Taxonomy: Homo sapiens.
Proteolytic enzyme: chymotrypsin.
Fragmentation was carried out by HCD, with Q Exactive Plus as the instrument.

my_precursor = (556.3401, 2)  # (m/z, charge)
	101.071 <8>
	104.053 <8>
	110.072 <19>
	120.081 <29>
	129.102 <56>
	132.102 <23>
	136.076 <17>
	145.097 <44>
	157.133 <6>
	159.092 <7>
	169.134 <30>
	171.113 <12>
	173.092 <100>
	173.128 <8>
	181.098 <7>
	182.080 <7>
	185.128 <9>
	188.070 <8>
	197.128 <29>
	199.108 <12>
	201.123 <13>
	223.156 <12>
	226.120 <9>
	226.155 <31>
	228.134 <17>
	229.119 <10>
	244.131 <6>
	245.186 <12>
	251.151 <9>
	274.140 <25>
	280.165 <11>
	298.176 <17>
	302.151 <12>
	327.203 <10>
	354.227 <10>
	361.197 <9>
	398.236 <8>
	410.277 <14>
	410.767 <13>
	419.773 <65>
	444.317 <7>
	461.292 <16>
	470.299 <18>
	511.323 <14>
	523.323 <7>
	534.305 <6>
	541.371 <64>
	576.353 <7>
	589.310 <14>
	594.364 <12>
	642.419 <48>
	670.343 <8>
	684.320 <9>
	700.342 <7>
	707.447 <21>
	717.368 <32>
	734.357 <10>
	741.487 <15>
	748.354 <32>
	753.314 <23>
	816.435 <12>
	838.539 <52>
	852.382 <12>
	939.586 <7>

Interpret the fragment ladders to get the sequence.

The precursor, m/z 556.3401 with charge state 2+, has neutral mass 1110.666 Da.

The y series goes from the C-terminus, and its starting value is water plus a proton (19.018):
y1 132.102: +113.084 = L/I
y2 245.186: +113.084 = L/I
y4 444.317: +199.131 = possibly A + K (order not shown)
y5 541.371: +97.054 = P
y6 642.419: +101.048 = T
y7 741.487: +99.068 = V
y8 838.539: +97.052 = P
y9 939.586: +101.047 = T
Taking the last y ion from MH+ leaves 172.09 = possibly A + T (order not shown)

Starting from a proton (1.007), the b series reads from the N-terminus:
b2 173.092: +172.085 = possibly A + T (order not shown)
b3 274.140: +101.048 = T

The steps fix <gap 172.085>TPVTP<gap 199.131>LL, where a mass stands for residues that they leave open. L is written for L/I.

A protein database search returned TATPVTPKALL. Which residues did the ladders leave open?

TA accounts for the 172.085 gap (calc. 172.085).
KA accounts for the 199.131 gap (calc. 199.132).
The whole peptide comes to 1110.665 Da, against 1110.666 measured.

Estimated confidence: confident
Fragment matches:
132.102 y(1)
245.186 y(2)
444.317 y(4)
541.371 y(5)
642.419 y(6)
741.487 y(7)
838.539 y(8)
419.773 y(8)++
939.586 y(9)
470.299 y(9)++
173.092 b(2)
274.140 b(3)
410.767 y(8)-H2O++
461.292 y(9)-H2O++
145.097 a(2)
157.133 internal-AL-CO
169.134 internal-PV-CO
171.113 internal-TP-CO
173.128 internal-VT-CO
181.098 internal-TP-H2O
185.128 internal-AL
197.128 internal-PV
199.108 internal-TP
201.123 internal-VT
226.155 internal-PK
280.165 internal-TPV-H2O
298.176 internal-TPV
327.203 internal-TPK
410.277 internal-PKAL
523.323 internal-PVTPK
594.364 internal-PVTPKA